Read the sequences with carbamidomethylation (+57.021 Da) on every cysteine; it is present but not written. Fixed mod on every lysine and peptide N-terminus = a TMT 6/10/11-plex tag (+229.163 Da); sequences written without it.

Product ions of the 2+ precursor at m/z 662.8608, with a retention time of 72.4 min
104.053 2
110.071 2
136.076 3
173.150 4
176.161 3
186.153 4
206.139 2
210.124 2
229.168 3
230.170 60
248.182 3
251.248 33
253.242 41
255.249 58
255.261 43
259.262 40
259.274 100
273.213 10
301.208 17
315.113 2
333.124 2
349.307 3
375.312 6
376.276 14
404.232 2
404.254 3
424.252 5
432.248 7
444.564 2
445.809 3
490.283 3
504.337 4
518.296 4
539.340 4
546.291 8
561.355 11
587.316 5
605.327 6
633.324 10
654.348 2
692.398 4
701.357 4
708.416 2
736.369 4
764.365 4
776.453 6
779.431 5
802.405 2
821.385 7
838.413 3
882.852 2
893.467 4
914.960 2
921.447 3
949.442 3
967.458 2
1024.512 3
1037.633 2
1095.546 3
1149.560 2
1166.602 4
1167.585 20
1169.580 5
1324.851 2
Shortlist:
- AMNSMGQK (0.99)
Formula: C49[13C]8H99N13[15N]2O16S2
Monoisotopic mass: 1323.7045 Da
Error: +1.9 ppm
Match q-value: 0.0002
Measured neutral mass: 1323.707 Da
Residues whose order the peaks leave open: none
Assigned peaks:
104.053 2 imm(M)
110.071 2 n/a
136.076 3 n/a
173.150 4 n/a
176.161 3 n/a
186.153 4 n/a
206.139 2 n/a
210.124 2 n/a
229.168 3 n/a
230.170 60 whole tag
248.182 3 n/a
251.248 33 n/a
253.242 41 n/a
255.249 58 n/a
255.261 43 n/a
259.262 40 n/a
259.274 100 n/a
273.213 10 a1+
301.208 17 b1+
315.113 2 n/a
333.124 2 n/a
349.307 3 n/a
375.312 6 n/a
376.276 14 y1+
404.232 2 n/a
404.254 3 a2+
424.252 5 n/a
432.248 7 b2+
444.564 2 n/a
445.809 3 n/a
490.283 3 n/a
504.337 4 y2+
518.296 4 a3+
539.340 4 n/a
546.291 8 b3+
561.355 11 y3+
587.316 5 n/a
605.327 6 a4+
633.324 10 b4+
654.348 2 parent-NH3++
692.398 4 y4+
701.357 4 n/a
708.416 2 n/a
736.369 4 a5+
764.365 4 b5+
776.453 6 n/a
779.431 5 y5+
802.405 2 n/a
821.385 7 b6+
838.413 3 n/a
882.852 2 n/a
893.467 4 y6+
914.960 2 n/a
921.447 3 a7+
949.442 3 b7+
967.458 2 n/a
1024.512 3 y7+
1037.633 2 n/a
1095.546 3 n/a
1149.560 2 n/a
1166.602 4 n/a
1167.585 20 n/a
1169.580 5 n/a
1324.851 2 n/a

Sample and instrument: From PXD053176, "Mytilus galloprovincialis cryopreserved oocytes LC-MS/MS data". The biological material was derived from Mytilus galloprovincialis. Conditions of this sample: material: oocytes; multiplexed conditions: seawater control, DMSO 1.5 M, ethylene glycol 1.5 M, each cryoprotectant with flash freezing or monitored slow freezing; fraction: 6. Cleaved with trypsin. Mass spectrometer: LTQ Orbitrap Elite.